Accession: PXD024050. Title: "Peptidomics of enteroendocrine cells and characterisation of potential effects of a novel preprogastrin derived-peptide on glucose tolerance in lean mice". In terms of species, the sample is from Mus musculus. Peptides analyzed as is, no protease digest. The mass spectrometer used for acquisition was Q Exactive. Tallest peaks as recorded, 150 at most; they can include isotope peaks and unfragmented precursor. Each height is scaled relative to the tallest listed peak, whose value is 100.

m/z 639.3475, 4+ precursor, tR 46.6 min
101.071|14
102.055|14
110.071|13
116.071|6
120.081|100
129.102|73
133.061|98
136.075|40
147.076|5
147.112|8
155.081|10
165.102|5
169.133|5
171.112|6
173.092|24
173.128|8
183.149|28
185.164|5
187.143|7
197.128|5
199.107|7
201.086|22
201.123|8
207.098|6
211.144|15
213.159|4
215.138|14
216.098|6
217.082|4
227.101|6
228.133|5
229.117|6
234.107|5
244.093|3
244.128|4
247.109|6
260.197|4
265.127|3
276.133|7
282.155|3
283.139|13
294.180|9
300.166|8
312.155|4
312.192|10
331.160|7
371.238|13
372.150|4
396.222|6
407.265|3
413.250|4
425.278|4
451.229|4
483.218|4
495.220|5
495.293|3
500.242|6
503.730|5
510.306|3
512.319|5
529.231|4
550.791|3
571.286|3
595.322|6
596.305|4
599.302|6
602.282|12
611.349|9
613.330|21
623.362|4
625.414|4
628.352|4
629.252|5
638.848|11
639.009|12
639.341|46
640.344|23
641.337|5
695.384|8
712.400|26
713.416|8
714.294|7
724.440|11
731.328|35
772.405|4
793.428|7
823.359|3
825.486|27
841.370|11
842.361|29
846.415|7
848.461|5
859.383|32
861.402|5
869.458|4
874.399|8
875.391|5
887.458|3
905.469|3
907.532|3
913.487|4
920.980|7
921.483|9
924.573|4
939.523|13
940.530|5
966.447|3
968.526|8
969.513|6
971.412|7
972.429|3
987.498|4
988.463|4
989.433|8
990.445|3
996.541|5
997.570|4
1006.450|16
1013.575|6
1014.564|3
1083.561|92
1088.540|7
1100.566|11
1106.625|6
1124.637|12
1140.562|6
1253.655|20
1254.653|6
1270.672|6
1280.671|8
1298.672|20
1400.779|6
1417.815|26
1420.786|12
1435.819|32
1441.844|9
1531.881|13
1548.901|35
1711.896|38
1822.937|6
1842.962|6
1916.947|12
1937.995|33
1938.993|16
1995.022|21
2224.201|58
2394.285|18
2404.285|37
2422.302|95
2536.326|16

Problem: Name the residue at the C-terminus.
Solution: Asparagine [N].

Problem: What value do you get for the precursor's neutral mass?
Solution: Multiplying (m/z − 1.00728) by 4 gives a neutral mass of 2553.361 Da.

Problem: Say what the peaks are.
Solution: 133.06 is y1 +N | 234.11 is y2 +T | 331.16 is y3 +P | 602.28 is y5 +RD | 731.33 is y6 +E | 859.38 is y7 +Q | 1006.45 is y8 +F | 503.73 is y8^2 | 1842.96 is y16 | 201.09 is b2 +AE | 372.15 is b4 +NG | 500.24 is b5 +K | 613.33 is b6 +L | 712.40 is b7 +V | 825.49 is b8 +I | 939.52 is b9 +N | 996.54 is b10 +G | 1124.64 is b11 +K | 611.35 is b12^2 +P | 1435.82 is b14 +IT | 1548.90 is b15 +I | 2224.20 is b20 | 2422.30 is b22 +PT | 216.10 is y2-18 | 217.08 is y2-17 | 714.29 is y6-17 | 841.37 is y7-18 | 842.36 is y7-17 | 989.43 is y8-17 | 495.22 is y8-17^2 | 483.22 is b5-17 | 595.32 is b6-18 | 596.31 is b6-17 | 1106.63 is b11-18 | 1417.82 is b14-18 | 1531.88 is b15-17 | 968.53 is b18-17^2 | 2404.29 is b22-18 | 173.09 is a2 | 639.34 is p^4 | 171.11 is int(PT-28) | 183.15 is int(PI-28) | 185.16 is int(LV-28) | 187.14 is int(IT-28) | 197.13 is int(IT-18) | 199.11 is int(PT) | 211.14 is int(PI) | 213.16 is int(LV) | 215.14 is int(IT) | 228.13 is int(IN) | 244.09 is int(EN) | 276.13 is int(FQ) | 294.18 is int(PIT-18) | 300.17 is int(NGK) | 312.19 is int(PIT) | 413.25 is int(NGKL) | 529.23 is int(QERD) | 101.07 is imm. Q | 102.06 is imm. E | 120.08 is imm. F | 940.53 is b9 13C | 990.45 is y8-17 13C

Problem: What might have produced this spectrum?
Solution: AENGKLVINGKPITIFQERDPTN 99%

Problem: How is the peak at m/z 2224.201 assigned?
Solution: The peak at m/z 2224.201 is assigned to b20, which represents the first 20 residues (AENGKLVINGKPITIFQERD), charge 1+.

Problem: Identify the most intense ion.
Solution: Ion imm. F is the peak at m/z 120.081: the immonium ion of phenylalanine.

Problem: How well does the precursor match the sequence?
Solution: Theory gives m/z 639.3461; the error is then +2.3 ppm.